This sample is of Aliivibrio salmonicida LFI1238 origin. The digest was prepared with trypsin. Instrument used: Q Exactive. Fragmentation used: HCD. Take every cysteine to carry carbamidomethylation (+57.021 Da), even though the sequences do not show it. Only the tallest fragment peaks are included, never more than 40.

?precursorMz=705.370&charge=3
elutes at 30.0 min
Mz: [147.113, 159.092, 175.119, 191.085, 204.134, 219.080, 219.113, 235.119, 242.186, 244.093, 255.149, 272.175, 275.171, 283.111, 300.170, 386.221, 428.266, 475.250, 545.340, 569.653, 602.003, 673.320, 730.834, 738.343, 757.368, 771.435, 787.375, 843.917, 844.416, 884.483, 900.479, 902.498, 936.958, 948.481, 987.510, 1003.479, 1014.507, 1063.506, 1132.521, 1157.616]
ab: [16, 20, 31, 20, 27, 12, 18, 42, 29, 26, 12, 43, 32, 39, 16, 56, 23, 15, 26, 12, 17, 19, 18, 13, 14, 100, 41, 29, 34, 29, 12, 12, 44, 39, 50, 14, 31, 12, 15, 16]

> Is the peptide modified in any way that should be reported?
Yes. Mods: oxidation on M1.

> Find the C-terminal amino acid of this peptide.
R, that is, arginine.

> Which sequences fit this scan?
M[Oxidation]YPHLVSLGISEPEKIER [99%]

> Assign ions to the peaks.
175.119 (y1), 283.111 (a2), 386.221 (y6^2), 545.340 (y4), 569.653 (y15^3), 602.003 (y16^3), 757.368 (b6), 771.435 (y6), 900.479 (y7), 902.498 (y16^2), 987.510 (y8), 1014.507 (b9), 1157.616 (y10)
Another precursor seems to contribute: IKWILDNVEGAREDAEAGK/3 at m/z 705.37, with 147.113 (y1), 204.134 (y2), 242.186 (b2), 275.171 (y3), 428.266 (b3), 475.250 (y5), 1003.479 (y10), 1132.521 (y11)